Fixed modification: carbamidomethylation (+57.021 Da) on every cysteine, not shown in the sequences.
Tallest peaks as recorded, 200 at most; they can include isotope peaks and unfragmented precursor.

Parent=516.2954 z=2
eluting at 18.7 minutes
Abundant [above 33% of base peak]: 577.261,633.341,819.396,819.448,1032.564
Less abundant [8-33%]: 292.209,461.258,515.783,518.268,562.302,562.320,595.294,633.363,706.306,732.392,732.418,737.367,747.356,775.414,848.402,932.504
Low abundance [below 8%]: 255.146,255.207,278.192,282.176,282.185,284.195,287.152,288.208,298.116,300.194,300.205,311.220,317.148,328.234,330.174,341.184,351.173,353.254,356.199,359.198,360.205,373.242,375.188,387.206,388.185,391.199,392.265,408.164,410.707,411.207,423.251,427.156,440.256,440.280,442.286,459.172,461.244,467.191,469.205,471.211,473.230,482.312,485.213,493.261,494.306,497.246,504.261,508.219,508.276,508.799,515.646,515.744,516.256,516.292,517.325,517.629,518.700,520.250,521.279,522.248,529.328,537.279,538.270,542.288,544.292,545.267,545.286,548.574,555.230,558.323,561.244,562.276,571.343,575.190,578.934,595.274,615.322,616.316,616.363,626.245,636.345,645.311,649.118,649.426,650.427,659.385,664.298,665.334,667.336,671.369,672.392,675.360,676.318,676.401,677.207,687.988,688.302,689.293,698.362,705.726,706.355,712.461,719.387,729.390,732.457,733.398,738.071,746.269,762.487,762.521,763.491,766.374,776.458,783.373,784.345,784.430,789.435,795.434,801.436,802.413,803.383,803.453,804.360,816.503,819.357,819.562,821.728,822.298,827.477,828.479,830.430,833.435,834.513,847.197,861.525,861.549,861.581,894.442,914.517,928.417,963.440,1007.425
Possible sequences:
- VISVATTNAR - 0.99
Formula: C43H78N14O15 | Monoisotopic mass: 1030.5771 Da | Mass error: -0.8 ppm | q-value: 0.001 | Observed mass: 1030.576 Da
Annotation:
b3-H2O: 282.185
b3: 300.194
int(TTN): 317.148
int(ATTN): 388.185
y4: 461.244
y5-H2O: 544.292
y5-NH3: 545.267
y5: 562.302
b6: 571.343
y6-H2O: 615.322
y6-NH3: 616.316
y6: 633.341
b7: 672.392
y7: 732.392
y7 M+1: 733.398
y8-H2O: 801.436
y8-NH3: 802.413
y8: 819.448
y9-H2O: 914.517
y9: 932.504

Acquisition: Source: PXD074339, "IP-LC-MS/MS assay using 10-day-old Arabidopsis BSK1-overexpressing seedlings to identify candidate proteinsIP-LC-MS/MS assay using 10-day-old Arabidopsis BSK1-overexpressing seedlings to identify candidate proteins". Organism: Arabidopsis thaliana. Sample details: material: seedlings; time: 10 days; extract: anti-GFP immunoprecipitation. Digestion enzyme: trypsin. Measured on timsTOF Pro (CID).